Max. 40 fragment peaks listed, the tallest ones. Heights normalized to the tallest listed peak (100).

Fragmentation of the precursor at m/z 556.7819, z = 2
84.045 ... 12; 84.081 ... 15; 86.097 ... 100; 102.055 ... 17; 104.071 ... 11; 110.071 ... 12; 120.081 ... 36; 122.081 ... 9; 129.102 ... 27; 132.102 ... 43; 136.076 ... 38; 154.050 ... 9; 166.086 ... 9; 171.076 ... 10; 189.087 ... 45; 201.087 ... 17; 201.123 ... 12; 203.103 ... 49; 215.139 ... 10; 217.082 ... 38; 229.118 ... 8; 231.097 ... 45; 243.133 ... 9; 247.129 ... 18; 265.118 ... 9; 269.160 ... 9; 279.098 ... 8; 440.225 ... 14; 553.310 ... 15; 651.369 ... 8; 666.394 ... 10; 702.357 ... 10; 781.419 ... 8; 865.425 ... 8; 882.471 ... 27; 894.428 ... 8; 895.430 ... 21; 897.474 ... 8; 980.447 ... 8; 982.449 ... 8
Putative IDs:
1. TETDLLNGHL (almost certain)
Elemental formula: C47H77N13O18 | Theoretical neutral mass: 1111.5510 Da | Explained intensity: 60% | Backbone bonds with an ion: 7 of 9 | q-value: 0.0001 | Protein match: ATP-binding cassette sub-family G member 1 (ABCG1, P45844) | Position in protein: 44-53 | Precursor neutral mass: 1111.549 Da
Ion assignments:
- 84.045: imm. E-H2O
- 86.097: imm. L/I
- 102.055: imm. E
- 110.071: imm. H
- 132.102: y1
- 189.087: int TD-CO
- 201.123: int DL-CO
- 203.103: a2
- 217.082: int TD
- 229.118: int DL
- 231.097: b2
- 269.160: y2
- 440.225: y4
- 553.310: y5
- 666.394: y6
- 781.419: y7
- 882.471: y8

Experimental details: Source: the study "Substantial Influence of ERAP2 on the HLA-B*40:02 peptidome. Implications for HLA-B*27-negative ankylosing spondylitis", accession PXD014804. Organism(s): Homo sapiens. Sample conditions: strain: HMy2.C1R transfected with HLA-B*40:02; material: B lymphoblastoid cells; extract: HLA class I-bound peptides (W6/32 immunoaffinity, acid elution). No protease digestion was performed before the peptides were measured. MS instrument: Q Exactive | fragmentation: HCD.